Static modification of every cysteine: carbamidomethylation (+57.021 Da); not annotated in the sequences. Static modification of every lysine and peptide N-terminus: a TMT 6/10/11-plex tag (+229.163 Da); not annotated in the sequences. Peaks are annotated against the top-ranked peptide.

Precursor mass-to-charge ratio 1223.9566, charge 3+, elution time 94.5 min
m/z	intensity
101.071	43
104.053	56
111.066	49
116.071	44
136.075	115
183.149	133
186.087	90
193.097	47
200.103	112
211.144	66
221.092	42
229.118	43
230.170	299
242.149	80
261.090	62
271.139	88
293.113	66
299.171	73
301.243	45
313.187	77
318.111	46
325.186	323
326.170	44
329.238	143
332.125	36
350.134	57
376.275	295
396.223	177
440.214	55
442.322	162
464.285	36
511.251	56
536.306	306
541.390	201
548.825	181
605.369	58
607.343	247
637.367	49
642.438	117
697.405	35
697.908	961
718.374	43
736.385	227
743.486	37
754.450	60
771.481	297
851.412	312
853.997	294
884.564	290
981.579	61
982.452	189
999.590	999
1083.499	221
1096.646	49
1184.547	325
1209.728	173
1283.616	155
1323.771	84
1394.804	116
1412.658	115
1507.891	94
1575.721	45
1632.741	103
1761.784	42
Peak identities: 376.275 [y(1)] | 536.306 [y(2)] | 607.343 [y(3)] | 736.385 [y(4)] | 851.412 [y(5)] | 982.452 [y(6)] | 1083.499 [y(7)] | 1184.547 [y(8)] | 1283.616 [y(9)] | 1412.658 [y(10)] | 1575.721 [y(11)] | 1632.741 [y(12)] | 1761.784 [y(13)] | 329.238 [b(1)] | 442.322 [b(2)] | 541.390 [b(3)] | 642.438 [b(4)] | 771.481 [b(5)] | 884.564 [b(6)] | 999.590 [b(7)] | 1096.646 [b(8)] | 1209.728 [b(9)] | 1323.771 [b(10)] | 1394.804 [b(11)] | 1507.891 [b(12)] | 718.374 [y(4)-18] | 981.579 [b(7)-18] | 301.243 [a(1)] | 743.486 [a(5)] | 183.149 [internal PI-28] | 186.087 [internal NA] | 193.097 [internal GY-28] | 200.103 [internal QA] | 211.144 [internal PI] | 221.092 [internal GY] | 229.118 [internal ID] | 242.149 [internal LQ] | 261.090 [internal ME] | 271.139 [internal QAA] | 293.113 [internal YE] | 299.171 [internal INA] | 313.187 [internal ALQ] | 318.111 [internal MEG] | 325.186 [internal PIN] | 326.170 [internal IDP] | 332.125 [internal AME] | 350.134 [internal EGY] | 396.223 [internal PINA] | 440.214 [internal DPIN] | 637.367 [internal PINALQ] | 101.071 [Q immonium] | 104.053 [M immonium] | 136.075 [Y immonium] | 230.170 [whole tag]
Sequences that fit:
  VIVTEIDPINALQAAMEGYEVTTMDEACK | 99%
Chemical formula: C153[13C]8H263N35[15N]2O53S3 | Mass error: +2.4 ppm | Share of listed intensity explained: 81% | Bond coverage: 25 of 28 | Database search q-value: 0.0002 | Taxon: Oreochromis niloticus | Measured neutral mass: 3668.848 Da | Residues the ladder does not order: Q13-M16

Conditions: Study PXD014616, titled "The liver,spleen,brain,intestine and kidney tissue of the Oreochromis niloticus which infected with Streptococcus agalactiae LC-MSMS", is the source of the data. Species of origin: Oreochromis niloticus niloticus. Recorded for this sample: fraction: 10. Protease: trypsin. Run on Q Exactive, fragmented with HCD.